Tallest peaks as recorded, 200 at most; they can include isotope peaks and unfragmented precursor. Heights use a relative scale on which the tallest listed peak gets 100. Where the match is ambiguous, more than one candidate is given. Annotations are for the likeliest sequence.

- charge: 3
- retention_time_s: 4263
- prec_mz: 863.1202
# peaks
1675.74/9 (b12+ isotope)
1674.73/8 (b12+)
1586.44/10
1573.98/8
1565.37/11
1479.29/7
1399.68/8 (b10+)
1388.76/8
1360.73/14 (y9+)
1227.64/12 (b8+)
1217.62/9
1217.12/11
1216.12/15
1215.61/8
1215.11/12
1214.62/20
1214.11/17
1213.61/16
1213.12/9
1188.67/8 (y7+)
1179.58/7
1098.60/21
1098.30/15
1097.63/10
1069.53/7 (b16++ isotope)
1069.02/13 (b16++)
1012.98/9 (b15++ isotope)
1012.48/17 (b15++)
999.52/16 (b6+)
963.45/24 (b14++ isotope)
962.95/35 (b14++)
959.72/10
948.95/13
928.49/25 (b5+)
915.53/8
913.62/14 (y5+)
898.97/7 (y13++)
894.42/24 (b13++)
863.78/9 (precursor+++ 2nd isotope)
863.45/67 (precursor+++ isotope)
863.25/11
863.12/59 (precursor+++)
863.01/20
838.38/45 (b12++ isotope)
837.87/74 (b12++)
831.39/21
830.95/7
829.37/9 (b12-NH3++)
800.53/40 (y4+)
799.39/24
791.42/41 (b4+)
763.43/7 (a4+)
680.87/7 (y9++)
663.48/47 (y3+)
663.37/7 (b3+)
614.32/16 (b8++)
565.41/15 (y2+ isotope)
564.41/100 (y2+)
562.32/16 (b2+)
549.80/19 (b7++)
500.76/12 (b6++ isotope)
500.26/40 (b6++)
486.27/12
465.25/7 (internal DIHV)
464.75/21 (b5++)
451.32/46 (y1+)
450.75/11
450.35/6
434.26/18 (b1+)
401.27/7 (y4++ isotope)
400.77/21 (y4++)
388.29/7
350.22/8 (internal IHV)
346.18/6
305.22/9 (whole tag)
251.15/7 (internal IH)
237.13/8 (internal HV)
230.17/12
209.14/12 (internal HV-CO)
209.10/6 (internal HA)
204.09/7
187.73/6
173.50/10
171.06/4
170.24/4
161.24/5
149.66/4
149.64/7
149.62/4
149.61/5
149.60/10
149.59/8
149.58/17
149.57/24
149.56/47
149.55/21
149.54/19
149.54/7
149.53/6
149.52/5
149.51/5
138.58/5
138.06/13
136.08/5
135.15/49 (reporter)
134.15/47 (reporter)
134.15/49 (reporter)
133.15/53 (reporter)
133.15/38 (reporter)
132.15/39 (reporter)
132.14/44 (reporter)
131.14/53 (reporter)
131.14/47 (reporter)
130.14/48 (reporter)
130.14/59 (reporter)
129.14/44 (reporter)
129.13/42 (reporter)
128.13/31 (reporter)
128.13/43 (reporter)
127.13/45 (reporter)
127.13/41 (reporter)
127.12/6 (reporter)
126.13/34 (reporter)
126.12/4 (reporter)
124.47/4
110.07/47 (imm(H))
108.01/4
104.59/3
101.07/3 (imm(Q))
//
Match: (tmtpro)-Q(deam)QTQHAVEGDC(cam)DIHVLK(tmtpro)
Probability: 98%
PTMs: a TMTpro tag on the N-terminus, deamidation on Q1, carbamidomethylation on C11 and a TMTpro tag on K17
Molecular formula: C98[13C]14H181N27[15N]4O36S
Calculated monoisotopic mass: 2586.3357 Da
Backbone bonds with an ion: 14 of 16
From protein: Alpha-2-HS-glycoprotein (AHSG, P12763)
Residues: 104-120
Taxon: Bos taurus
Measured neutral mass: 2586.339 Da
Residues the ladder does not order: G9-D10, C11-D12

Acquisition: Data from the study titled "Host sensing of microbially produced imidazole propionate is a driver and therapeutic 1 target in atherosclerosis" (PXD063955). This sample is of Mus musculus origin. Enzymatic digestion was performed using trypsin. Spectra were acquired by HCD fragmentation; the instrument was Orbitrap Fusion.